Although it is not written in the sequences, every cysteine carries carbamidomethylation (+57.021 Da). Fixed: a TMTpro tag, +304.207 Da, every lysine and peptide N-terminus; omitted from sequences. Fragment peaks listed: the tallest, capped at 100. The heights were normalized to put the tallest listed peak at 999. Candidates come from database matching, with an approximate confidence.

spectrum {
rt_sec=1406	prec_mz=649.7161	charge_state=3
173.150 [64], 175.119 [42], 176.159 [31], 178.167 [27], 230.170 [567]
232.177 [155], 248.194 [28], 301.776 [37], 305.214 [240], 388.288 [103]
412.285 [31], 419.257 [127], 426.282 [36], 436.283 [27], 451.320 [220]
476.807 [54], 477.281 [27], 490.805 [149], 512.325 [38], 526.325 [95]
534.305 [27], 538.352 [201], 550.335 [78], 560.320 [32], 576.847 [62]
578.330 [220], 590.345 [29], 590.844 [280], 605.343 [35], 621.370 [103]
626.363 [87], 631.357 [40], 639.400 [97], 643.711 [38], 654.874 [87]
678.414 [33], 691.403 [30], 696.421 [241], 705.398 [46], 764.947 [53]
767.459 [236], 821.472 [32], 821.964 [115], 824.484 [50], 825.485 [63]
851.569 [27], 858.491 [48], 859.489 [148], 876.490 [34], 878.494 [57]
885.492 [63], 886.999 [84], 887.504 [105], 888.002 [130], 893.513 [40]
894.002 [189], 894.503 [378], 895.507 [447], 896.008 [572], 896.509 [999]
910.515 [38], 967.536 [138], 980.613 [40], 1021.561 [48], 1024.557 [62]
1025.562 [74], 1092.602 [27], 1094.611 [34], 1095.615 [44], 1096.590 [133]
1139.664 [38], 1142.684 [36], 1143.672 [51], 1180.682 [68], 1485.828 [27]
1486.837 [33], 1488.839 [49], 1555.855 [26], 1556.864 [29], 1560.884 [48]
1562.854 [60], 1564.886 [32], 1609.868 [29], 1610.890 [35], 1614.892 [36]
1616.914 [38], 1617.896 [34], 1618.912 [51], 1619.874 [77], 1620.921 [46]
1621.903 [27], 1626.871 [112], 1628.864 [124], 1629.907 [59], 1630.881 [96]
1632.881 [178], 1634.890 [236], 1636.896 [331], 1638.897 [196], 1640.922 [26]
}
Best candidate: NKEAEAGTSK - 99%
Formula: C65[13C]21H146N16[15N]6O27; Theoretical neutral mass: 1946.1254 Da; Error: +0.5 ppm
Peak assignments: y1 (451.320) | y2 (538.352) | y3 (639.400) | y4 (696.421) | y5 (767.459) | y6 (896.509) | y7 (967.536) | y8 (1096.590) | y9++ (764.947) | b1 (419.257) | b2++ (426.282) | b3++ (490.805) | b4++ (526.325) | b5 (1180.682) | b5++ (590.844) | b6++ (626.363) | b7++ (654.874) | b8++ (705.398) | y4-H2O (678.414) | y6-H2O (878.494) | p-H2O+++ (643.711) | intact tag (305.214)

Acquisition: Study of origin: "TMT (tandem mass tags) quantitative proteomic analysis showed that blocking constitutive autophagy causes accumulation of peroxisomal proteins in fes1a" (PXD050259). Source organism: Arabidopsis thaliana. Nine-day-old seedlings were lysed in SDT buffer, digested with trypsin by FASP, and 100 µg peptides per sample were TMT-labelled. The pooled peptides were fractionated and analysed by LC-MS/MS on a Q Exactive HF. Sample conditions: material: seedlings; medium: MS solid medium. Digestion protease: trypsin. Instrument and fragmentation method: Q Exactive HF, HCD.